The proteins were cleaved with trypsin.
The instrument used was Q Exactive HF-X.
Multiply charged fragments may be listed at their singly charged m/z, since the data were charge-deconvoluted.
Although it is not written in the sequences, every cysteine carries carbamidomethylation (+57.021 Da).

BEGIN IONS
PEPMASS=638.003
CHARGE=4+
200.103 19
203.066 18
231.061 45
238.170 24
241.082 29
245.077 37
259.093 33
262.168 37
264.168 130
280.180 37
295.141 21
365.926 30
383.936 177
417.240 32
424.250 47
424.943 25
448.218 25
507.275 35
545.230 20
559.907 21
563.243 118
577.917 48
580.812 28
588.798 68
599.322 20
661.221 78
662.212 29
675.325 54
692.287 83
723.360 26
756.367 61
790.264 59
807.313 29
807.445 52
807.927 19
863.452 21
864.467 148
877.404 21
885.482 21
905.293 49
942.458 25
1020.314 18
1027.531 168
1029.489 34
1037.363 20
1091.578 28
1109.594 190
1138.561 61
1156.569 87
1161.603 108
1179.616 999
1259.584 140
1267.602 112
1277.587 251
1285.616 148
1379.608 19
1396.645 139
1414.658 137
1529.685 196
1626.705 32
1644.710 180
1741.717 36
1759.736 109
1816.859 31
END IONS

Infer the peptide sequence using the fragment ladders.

Precursor m/z 638.003, charge 4+, neutral mass 2547.983 Da.

y-ion ladder, read starting at the C-terminus, from H2O plus a proton (19.018):
y? 280.180: +261.162 = an unassigned stretch
y? 417.240: +137.060 = H
y? 675.325: +258.085 = a gap consistent with E + E
y? 807.445: +132.120 = K(+4.03)
y? 864.467: +57.022 = G
y? 1027.531: +163.064 = Y
y? 1156.569: +129.038 = E
y? 1285.616: +129.047 = E
y? 1414.658: +129.042 = E
y? 1529.685: +115.027 = D
y? 1644.710: +115.025 = D
y? 1759.736: +115.026 = D
Intact peptide (MH+) less the final y ion: 789.25 = an unassigned stretch

From a start of one proton (1.007), the b ions read from the N-terminal end:
b? 264.168: +263.161 = an unassigned stretch
b? 661.221: +397.053 = an unassigned stretch
b? 790.264: +129.043 = E
b? 905.293: +115.029 = D
b? 1020.314: +115.021 = D

So far the sequence reads <263.161><397.053>EDDDEEEYGK[+4.0251]<258.085>H<261.162>, with masses in place of the unread parts.

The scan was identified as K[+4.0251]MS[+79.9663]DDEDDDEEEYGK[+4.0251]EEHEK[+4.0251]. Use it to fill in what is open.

K[+4.0251]M weighs 263.161, for the gap of 263.161.
S[+79.9663]DD weighs 397.052, for the gap of 397.053.
EE weighs 258.085, for the gap of 258.085.
EK[+4.0251] weighs 261.163, for the gap of 261.162.
The whole peptide comes to 2547.986 Da, against 2547.983 measured.

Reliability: 0.99
Labelled peaks: 203.066 -> int DD-CO | 231.061 -> int DD | 241.082 -> int EE-H2O | 245.077 -> int DE | 259.093 -> int EE | 262.168 -> y2-H2O | 264.168 -> b2 | 280.180 -> y2 | 417.240 -> y3 | 448.218 -> b4-H3PO4 | 563.243 -> b5-H3PO4 | 661.221 -> b5 | 675.325 -> y5 | 692.287 -> b6-H3PO4 | 790.264 -> b6 | 807.313 -> b7-H3PO4 | 807.445 -> y6 | 864.467 -> y7 | 905.293 -> b7 | 1020.314 -> b8 | 1027.531 -> y8 | 1037.363 -> b9-H3PO4 | 1138.561 -> y9-H2O | 1156.569 -> y9 | 1267.602 -> y10-H2O | 1285.616 -> y10 | 1396.645 -> y11-H2O | 1414.658 -> y11 | 1529.685 -> y12 | 1626.705 -> y13-H2O | 1644.710 -> y13 | 1741.717 -> y14-H2O | 1759.736 -> y14